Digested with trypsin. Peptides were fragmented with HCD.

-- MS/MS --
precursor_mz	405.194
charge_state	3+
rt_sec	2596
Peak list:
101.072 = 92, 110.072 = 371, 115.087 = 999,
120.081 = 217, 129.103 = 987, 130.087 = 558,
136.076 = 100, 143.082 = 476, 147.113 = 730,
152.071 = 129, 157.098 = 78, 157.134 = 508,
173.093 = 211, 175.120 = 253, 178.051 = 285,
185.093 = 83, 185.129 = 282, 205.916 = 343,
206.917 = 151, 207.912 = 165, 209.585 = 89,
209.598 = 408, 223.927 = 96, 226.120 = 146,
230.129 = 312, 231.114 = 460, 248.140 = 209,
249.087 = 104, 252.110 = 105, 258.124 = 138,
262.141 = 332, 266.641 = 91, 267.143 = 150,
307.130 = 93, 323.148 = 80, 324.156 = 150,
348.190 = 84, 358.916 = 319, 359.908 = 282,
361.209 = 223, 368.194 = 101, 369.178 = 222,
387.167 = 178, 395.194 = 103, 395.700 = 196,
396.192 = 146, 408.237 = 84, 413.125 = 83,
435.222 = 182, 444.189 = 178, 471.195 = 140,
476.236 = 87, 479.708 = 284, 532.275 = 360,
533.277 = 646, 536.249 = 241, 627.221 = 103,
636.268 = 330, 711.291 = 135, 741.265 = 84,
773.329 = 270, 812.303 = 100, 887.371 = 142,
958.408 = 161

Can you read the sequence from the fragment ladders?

The 3+ precursor at m/z 405.194 corresponds to a neutral mass of 1212.560 Da.

From the C-terminus, the y series, with water plus one proton (19.018) as its origin:
y1 147.113: +128.095 = K
y2 262.141: +115.028 = D
y3 361.209: +99.068 = V
y4 476.236: +115.027 = D
y5 636.268: +160.032 = C(+57.02)
y6 773.329: +137.061 = H
y7 887.371: +114.042 = N
y8 958.408: +71.037 = A
Remaining mass between the last y ion and MH+: 255.16 = maybe R + V; order not shown

These steps get as far as [255.16 Da]ANHC[Carbamidomethyl]DVDK, leaving the gaps open.

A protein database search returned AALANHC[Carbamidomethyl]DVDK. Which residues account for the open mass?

255.16: AAL, 255.158 by calculation
Total: 1212.556 Da calculated, 1212.560 Da from the precursor.

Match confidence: 0.99
Peak annotations: 110.072 is immonium H, 115.087 is a2, 129.103 is y1-H2O, 130.087 is y1-NH3, 143.082 is b2, 147.113 is y1, 262.141 is y2, 323.148 is int. ANH, 361.209 is y3, 387.167 is y6 2+, 413.125 is int. HC[Carbamidomethyl]D, 444.189 is y7 2+, 471.195 is y8-NH3 2+, 476.236 is y4, 479.708 is y8 2+, 536.249 is y9 2+, 636.268 is y5, 773.329 is y6, 887.371 is y7, 958.408 is y8